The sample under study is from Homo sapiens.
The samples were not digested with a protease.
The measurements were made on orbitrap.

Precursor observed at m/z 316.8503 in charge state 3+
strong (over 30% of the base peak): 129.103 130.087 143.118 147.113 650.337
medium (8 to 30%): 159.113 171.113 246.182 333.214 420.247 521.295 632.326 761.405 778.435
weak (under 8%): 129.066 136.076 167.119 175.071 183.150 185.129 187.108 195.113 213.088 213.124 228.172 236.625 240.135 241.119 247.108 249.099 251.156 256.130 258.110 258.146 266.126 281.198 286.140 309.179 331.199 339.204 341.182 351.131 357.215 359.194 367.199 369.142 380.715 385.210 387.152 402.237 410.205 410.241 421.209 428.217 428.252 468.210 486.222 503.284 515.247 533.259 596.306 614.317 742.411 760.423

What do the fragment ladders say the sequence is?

For precursor m/z 316.8503 and charge 3+: neutral mass 947.529 Da.

y series from the C-terminal end, starting value H2O + H+ (19.018):
y1 147.113: +128.095 = K
y2 246.182: +99.069 = V
y3 333.214: +87.032 = S
y4 420.247: +87.033 = S
y5 521.295: +101.048 = T
y6 650.337: +129.042 = E
y7 778.435: +128.098 = K
From the last y ion up to MH+: 170.10 = a gap consistent with A + V, or G + L/I

From a start of one proton (1.007), the b ions read from the N-terminal end:
b2 171.113: +170.106 = a gap consistent with A + V, or G + L/I
b4 428.252: +257.139 = a gap consistent with E + K, or R + T

That gives (170.106 Da)KETSSVK; these steps do not settle the rest.

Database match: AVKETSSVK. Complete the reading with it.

AV weighs 170.106, for the gap of 170.106.
Total: 947.529 Da calculated, 947.529 Da from the precursor.

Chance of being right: 99%
Ion assignments: 129.10 y(1)-H2O, 130.09 y(1)-NH3, 143.12 a(2), 147.11 y(1), 159.11 SV-CO internal, 171.11 b(2), 175.07 SS internal, 187.11 SV internal, 228.17 y(2)-H2O, 240.14 KE-H2O internal, 246.18 y(2), 258.15 KE internal, 281.20 b(3)-H2O, 333.21 y(3), 339.20 VKE-H2O internal, 341.18 KET-H2O internal, 357.22 VKE internal, 359.19 KET internal, 380.72 y(7)-H2O^2, 402.24 y(4)-H2O, 410.24 b(4)-H2O, 420.25 y(4), 428.25 b(4), 503.28 y(5)-H2O, 521.30 y(5), 632.33 y(6)-H2O, 650.34 y(6), 760.42 y(7)-H2O, 761.41 y(7)-NH3, 778.44 y(7)